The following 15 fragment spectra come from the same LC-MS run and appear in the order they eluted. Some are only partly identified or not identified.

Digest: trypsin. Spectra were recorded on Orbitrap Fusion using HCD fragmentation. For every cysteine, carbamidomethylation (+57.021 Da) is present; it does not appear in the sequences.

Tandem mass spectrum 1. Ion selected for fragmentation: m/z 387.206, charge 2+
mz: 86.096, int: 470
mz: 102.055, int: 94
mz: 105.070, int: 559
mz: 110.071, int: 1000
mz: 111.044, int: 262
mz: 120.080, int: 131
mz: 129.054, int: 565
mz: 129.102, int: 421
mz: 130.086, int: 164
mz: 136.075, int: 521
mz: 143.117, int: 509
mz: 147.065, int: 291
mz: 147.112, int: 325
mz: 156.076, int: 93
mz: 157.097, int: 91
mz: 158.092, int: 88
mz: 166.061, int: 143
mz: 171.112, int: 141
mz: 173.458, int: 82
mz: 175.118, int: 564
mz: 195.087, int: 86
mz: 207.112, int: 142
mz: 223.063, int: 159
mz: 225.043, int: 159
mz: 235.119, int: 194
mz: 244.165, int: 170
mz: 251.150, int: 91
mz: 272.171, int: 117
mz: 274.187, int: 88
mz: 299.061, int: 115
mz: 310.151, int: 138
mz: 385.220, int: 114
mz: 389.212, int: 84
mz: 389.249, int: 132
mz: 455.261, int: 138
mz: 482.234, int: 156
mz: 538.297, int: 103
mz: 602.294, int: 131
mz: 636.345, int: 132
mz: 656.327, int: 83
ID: GLM[+15.9949]PNPK isolated at M+1 - 0.40; or HGGAYLR - 0.20
Interpreted peaks for the first candidate:
147.112  y1
244.165  y2
455.261  y4
602.294  y5
171.112  b2
129.102  y1-H2O
130.086  y1-NH3
538.297  y5-CH4SO
143.117  a2
86.096  immonium L/I

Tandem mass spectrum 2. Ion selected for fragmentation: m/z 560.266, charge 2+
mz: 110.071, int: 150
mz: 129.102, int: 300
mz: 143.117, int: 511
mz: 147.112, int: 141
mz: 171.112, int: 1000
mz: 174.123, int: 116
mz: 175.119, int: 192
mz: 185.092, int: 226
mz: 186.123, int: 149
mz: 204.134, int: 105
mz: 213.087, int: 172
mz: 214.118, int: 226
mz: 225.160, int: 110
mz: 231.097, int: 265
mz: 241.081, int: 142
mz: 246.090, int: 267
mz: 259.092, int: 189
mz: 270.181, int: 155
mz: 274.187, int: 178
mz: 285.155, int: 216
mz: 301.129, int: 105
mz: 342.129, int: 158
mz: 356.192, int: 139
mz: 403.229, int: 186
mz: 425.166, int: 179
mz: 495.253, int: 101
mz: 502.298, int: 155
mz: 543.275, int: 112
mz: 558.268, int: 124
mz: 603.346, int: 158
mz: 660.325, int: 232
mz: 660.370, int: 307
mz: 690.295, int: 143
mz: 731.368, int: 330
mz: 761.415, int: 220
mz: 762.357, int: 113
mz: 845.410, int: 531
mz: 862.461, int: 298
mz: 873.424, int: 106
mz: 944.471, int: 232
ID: MNIHEYQGK - 0.75
Interpreted peaks:
147.112  y1
204.134  y2
495.253  y4
246.090  b2
129.102  y1-H2O
186.123  y2-H2O
110.071  immonium H

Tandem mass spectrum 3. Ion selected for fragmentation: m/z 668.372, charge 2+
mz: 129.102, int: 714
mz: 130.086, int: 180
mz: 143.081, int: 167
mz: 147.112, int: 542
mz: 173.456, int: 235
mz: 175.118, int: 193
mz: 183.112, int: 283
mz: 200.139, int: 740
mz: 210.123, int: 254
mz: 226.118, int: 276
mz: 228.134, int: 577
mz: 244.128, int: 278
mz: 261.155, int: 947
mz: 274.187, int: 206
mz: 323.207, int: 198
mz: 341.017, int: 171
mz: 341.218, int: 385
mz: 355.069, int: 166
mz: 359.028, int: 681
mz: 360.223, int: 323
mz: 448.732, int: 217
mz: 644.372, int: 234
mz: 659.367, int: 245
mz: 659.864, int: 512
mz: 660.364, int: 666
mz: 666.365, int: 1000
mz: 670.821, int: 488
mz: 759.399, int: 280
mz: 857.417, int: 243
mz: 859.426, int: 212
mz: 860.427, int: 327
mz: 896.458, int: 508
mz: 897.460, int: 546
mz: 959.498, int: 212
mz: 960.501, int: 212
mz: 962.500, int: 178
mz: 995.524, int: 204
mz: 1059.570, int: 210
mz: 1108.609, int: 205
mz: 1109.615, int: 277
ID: QVLVHDGQVVNK - 0.99
Molecular formula: C58H98N18O18
Interpreted peaks:
147.112  y1
261.155  y2
360.223  y3
644.372  y6
759.399  y7
896.458  y8
448.732  y8²⁺
995.524  y9
1108.609  y10
228.134  b2
341.218  b3
129.102  y1-H2O
130.086  y1-NH3
244.128  y2-NH3
210.123  b2-H2O
323.207  b3-H2O
860.427  b8-NH3
959.498  b9-NH3
200.139  a2
659.367  prec-H2O²⁺
659.864  prec-NH3²⁺
660.364  prec-NH3²⁺+i
897.460  y8+i
960.501  b9-NH3+i
1109.615  y10+i

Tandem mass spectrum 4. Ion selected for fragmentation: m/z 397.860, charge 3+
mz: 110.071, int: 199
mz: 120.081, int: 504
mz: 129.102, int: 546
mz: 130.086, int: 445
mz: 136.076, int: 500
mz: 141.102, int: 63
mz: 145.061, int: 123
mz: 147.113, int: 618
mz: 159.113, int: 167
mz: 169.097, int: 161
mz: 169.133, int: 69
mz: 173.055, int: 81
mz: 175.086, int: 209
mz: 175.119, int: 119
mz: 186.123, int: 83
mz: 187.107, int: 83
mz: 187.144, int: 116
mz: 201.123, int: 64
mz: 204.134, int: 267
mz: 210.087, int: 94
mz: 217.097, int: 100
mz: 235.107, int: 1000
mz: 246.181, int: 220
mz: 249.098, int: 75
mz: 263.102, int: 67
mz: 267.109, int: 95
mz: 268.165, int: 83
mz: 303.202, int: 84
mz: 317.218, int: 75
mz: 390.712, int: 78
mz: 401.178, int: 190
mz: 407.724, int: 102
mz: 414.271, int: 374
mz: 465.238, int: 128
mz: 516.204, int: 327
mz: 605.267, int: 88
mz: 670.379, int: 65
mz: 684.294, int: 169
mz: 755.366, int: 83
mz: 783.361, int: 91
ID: DFDERDPAVK - 0.99
Molecular formula: C51H78N14O19
Interpreted peaks:
147.113  y1
246.181  y2
317.218  y3
159.113  y3²⁺
414.271  y4
407.724  y7²⁺
465.238  y8²⁺
263.102  b2
129.102  y1-H2O
130.086  y1-NH3
235.107  a2
141.102  int PA-CO
169.097  int PA
268.165  int PAV
401.178  int DER
516.204  int DERD
120.081  immonium F

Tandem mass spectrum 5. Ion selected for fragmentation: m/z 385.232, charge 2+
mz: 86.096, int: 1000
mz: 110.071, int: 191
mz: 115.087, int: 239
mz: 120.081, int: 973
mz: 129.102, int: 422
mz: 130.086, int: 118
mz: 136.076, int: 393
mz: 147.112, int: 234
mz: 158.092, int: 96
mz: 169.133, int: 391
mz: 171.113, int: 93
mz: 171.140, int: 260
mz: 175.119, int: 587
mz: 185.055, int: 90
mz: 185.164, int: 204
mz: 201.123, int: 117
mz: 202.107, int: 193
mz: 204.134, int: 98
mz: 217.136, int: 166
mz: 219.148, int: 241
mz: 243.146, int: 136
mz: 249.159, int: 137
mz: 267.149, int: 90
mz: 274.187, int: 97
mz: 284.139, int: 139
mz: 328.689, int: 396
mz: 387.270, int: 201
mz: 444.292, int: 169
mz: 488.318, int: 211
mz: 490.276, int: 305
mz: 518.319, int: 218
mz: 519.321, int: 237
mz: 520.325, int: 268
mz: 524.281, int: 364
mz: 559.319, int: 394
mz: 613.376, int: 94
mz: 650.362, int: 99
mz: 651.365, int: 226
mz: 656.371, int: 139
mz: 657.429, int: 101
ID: IDPGVIR - 0.25; or IPDGVIR - 0.25
Interpreted peaks for the first candidate:
175.119  y1
387.270  y3
444.292  y4
656.371  y6
328.689  y6²⁺
158.092  y1-NH3
201.123  a2
86.096  immonium L/I

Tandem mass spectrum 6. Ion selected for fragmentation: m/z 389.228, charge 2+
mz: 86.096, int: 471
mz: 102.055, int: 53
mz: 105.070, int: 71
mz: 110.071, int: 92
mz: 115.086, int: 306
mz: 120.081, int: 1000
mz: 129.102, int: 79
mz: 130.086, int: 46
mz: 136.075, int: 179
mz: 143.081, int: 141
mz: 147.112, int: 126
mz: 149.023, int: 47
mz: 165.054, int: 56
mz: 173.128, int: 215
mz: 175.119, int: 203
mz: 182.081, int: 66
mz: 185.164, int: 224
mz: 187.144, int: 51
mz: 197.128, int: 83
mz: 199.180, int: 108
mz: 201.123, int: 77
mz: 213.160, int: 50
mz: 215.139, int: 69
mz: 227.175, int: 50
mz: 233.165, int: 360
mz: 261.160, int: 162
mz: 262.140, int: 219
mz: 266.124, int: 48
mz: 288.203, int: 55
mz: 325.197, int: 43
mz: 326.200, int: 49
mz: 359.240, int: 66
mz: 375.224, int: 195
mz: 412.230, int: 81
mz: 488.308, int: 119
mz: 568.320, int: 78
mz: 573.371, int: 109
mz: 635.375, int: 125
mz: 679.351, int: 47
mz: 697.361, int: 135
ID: AAFLLDK - 0.99
Molecular formula: C37H60N8O10
Interpreted peaks:
147.112  y1
262.140  y2
375.224  y3
488.308  y4
635.375  y5
143.081  b2
129.102  y1-H2O
130.086  y1-NH3
115.086  a2
199.180  int LL-CO
227.175  int LL
233.165  int FL-CO
261.160  int FL
86.096  immonium L/I
120.081  immonium F

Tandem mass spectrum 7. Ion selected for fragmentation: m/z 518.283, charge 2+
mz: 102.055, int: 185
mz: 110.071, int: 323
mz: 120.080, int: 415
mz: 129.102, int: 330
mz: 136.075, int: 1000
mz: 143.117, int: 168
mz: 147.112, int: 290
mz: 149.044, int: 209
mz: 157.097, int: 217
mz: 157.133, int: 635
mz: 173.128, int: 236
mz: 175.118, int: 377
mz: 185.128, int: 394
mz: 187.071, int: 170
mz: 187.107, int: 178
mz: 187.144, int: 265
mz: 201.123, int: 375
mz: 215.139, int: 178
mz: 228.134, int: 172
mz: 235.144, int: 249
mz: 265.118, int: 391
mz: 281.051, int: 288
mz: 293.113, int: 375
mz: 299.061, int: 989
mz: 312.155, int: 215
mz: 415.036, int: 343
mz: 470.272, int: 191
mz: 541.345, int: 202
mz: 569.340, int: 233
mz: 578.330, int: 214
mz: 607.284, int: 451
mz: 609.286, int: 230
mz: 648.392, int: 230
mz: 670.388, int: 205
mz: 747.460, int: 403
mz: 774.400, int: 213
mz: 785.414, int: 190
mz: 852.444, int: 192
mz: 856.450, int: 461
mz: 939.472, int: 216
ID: QLGQAYLSR - 0.25; or AERLRM[+15.9949]SR isolated at M+1 - 0.15
Interpreted peaks for the first candidate:
175.118  y1
774.400  b7
136.075  immonium Y

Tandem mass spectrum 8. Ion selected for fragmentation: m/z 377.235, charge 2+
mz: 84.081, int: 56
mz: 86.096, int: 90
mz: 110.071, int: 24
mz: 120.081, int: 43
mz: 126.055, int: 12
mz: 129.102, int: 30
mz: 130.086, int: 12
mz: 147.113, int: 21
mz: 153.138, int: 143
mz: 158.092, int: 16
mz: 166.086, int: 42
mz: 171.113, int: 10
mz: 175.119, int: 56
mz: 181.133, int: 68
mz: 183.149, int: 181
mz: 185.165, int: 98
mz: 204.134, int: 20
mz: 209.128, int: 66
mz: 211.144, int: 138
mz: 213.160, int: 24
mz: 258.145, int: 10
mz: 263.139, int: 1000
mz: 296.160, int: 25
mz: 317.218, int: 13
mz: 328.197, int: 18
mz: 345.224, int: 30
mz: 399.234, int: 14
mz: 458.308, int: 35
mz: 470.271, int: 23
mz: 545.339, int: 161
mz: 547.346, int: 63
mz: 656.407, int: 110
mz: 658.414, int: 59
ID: TLPGLPR - 0.60
Interpreted peaks:
175.119  y1
158.092  y1-NH3
86.096  immonium L/I

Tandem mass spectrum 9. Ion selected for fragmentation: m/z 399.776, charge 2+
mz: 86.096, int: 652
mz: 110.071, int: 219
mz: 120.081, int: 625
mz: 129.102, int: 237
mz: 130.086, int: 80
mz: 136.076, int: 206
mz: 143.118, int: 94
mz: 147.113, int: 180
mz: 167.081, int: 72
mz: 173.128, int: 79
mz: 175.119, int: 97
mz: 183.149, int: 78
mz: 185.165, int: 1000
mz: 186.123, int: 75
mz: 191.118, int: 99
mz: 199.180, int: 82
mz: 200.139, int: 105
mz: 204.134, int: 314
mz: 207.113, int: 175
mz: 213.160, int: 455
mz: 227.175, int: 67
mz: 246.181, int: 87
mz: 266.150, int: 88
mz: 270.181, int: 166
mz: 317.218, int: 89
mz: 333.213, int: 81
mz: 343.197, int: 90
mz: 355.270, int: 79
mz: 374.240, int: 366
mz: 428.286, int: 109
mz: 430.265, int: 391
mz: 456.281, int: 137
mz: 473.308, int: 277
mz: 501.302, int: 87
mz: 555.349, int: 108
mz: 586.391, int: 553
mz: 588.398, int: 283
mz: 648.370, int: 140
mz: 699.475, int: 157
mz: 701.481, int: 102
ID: VLLVGLGK - 0.99
Molecular formula: C38H71N9O9
Interpreted peaks:
147.113  y1
204.134  y2
317.218  y3
374.240  y4
473.308  y5
586.391  y6
699.475  y7
213.160  b2
129.102  y1-H2O
130.086  y1-NH3
186.123  y2-H2O
456.281  y5-NH3
185.165  a2
199.180  int LL-CO
227.175  int LL
270.181  int LVG
86.096  immonium L/I

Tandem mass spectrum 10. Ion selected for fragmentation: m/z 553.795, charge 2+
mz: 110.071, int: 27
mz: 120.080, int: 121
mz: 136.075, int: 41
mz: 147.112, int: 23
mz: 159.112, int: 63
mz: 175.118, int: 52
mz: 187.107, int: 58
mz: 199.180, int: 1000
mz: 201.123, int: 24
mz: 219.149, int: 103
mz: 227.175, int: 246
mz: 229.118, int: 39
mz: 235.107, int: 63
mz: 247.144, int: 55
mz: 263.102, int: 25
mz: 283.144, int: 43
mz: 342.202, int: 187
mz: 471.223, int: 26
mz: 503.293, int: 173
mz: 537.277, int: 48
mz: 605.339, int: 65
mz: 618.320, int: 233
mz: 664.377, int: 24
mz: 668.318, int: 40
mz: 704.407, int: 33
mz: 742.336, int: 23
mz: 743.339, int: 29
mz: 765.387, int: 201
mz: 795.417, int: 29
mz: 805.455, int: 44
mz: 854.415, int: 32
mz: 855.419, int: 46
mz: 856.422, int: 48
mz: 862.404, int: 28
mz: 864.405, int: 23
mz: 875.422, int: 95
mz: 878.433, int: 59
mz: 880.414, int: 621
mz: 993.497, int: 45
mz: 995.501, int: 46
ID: LLSFLDDQR - 0.25
Interpreted peaks:
175.118  y1
880.414  y7
993.497  y8
227.175  b2
862.404  y7-H2O
199.180  a2
201.123  int LS
229.118  int LD
235.107  int SF
120.080  immonium F

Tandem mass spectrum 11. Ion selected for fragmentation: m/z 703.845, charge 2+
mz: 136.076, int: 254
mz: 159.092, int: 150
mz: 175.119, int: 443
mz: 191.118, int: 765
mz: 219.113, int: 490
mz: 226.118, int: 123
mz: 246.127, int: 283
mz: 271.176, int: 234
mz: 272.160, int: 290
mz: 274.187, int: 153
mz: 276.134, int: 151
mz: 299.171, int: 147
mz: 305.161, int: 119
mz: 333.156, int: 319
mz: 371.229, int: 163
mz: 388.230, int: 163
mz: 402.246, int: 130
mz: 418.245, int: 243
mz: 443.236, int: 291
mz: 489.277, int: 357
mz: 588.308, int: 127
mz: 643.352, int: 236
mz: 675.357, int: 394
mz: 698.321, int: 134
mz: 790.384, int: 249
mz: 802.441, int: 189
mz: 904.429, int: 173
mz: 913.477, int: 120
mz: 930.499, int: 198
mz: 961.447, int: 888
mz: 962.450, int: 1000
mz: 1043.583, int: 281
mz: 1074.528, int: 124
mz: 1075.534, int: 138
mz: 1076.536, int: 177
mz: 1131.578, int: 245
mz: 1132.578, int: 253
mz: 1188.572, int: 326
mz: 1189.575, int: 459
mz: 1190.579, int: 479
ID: FAGGLGNDWTNVR - 0.99
Molecular formula: C62H91N19O19
Interpreted peaks:
175.119  y1
274.187  y2
388.230  y3
489.277  y4
675.357  y5
790.384  y6
904.429  y7
961.447  y8
1074.528  y9
1188.572  y11
219.113  b2
276.134  b3
333.156  b4
191.118  a2
305.161  a4
299.171  int AGGL
159.092  immonium W
962.450  y8+i
1075.534  y9+i
1076.536  y9+2i
1189.575  y11+i
1190.579  y11+2i

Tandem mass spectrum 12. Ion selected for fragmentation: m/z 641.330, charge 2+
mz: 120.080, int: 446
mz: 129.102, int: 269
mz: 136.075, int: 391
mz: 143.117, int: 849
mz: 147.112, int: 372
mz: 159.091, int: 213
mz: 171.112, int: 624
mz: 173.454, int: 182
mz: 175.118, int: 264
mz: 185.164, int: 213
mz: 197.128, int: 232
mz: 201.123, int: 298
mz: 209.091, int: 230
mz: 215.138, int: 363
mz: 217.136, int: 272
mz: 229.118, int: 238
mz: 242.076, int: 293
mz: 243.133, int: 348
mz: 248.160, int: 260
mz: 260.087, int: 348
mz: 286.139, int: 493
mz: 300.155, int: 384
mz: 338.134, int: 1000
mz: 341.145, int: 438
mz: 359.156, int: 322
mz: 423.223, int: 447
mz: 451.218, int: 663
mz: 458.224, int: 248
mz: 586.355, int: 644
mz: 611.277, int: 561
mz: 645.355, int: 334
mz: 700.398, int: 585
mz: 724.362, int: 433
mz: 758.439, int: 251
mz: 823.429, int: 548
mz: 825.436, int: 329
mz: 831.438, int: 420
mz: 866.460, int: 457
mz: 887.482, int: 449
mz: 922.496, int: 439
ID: [-17.0265]-QPELMNPLQTK - 0.95
Molecular formula: C56H92N14O18S
Interpreted peaks:
147.112  y1
248.160  y2
586.355  y5
700.398  y6
831.438  y7
209.091  b2
338.134  b3
451.218  b4
129.102  y1-H2O
423.223  a4
Likely co-fragmented peptide: DGSVVVLGYTDR [z=2] - y1 175.118, b3 260.087, b4 359.156, b5 458.224, y5 611.277, y6 724.362, y7 823.429, y8 922.496

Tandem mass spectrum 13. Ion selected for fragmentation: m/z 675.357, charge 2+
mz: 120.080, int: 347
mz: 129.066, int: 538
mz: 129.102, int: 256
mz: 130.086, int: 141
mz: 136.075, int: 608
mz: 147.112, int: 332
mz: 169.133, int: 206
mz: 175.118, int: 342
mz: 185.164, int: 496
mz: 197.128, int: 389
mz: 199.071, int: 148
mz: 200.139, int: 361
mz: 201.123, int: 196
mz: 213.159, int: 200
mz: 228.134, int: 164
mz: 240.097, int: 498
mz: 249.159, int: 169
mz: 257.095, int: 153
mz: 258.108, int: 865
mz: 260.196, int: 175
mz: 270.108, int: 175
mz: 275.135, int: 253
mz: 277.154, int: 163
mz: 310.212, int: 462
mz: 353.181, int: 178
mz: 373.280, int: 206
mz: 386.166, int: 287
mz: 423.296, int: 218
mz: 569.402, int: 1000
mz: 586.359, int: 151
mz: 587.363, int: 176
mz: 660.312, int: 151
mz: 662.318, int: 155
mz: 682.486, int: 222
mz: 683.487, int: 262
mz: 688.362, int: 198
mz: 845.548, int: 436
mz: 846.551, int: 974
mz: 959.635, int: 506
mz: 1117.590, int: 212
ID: DTAAELLNLYAR - 0.60
Interpreted peaks:
175.118  y1
199.071  b2-H2O
270.108  b3-H2O
136.075  immonium Y

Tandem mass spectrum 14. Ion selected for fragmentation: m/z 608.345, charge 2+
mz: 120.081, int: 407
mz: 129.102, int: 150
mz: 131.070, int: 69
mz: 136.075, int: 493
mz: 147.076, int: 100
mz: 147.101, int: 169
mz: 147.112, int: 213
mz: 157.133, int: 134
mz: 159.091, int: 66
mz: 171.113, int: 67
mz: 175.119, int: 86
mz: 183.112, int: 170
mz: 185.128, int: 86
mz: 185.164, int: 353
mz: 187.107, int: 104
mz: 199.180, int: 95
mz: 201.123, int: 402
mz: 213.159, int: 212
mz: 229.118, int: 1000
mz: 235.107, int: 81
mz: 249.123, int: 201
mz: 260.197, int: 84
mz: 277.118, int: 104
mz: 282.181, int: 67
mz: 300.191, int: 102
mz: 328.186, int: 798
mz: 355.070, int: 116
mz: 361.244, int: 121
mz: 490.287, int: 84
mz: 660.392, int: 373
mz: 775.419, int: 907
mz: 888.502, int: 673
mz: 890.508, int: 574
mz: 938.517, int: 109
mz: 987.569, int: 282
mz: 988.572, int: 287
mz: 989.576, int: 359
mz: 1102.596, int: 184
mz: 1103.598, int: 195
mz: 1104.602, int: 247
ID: LDVLDGLETIK - 0.99
Molecular formula: C54H94N12O19
Interpreted peaks:
147.112  y1
260.197  y2
361.244  y3
490.287  y4
660.392  y6
775.419  y7
888.502  y8
987.569  y9
1102.596  y10
229.118  b2
328.186  b3
129.102  y1-H2O
201.123  a2
300.191  a3
171.113  int GL
185.164  int VL-CO
213.159  int VL
988.572  y9+i
989.576  y9+2i
1103.598  y10+i
1104.602  y10+2i

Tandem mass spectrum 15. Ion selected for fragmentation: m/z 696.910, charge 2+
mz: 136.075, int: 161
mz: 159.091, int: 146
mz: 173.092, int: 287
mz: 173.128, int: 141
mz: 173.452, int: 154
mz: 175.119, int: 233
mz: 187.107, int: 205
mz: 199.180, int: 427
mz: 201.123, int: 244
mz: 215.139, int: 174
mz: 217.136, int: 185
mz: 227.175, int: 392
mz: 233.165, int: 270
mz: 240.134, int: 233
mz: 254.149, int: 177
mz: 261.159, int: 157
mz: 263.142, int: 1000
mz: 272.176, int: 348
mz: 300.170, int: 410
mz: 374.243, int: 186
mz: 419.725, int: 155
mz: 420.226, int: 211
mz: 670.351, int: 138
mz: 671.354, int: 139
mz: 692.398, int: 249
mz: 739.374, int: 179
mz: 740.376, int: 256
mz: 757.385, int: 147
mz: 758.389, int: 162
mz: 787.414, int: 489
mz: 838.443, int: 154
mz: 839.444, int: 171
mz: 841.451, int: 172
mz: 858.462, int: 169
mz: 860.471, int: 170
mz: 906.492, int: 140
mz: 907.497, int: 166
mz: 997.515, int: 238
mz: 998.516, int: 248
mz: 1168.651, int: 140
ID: ILFIVDPLSTFK - 0.90
Molecular formula: C69H109N13O17
Interpreted peaks:
692.398  y6
906.492  y8
227.175  b2
374.243  b3
199.180  a2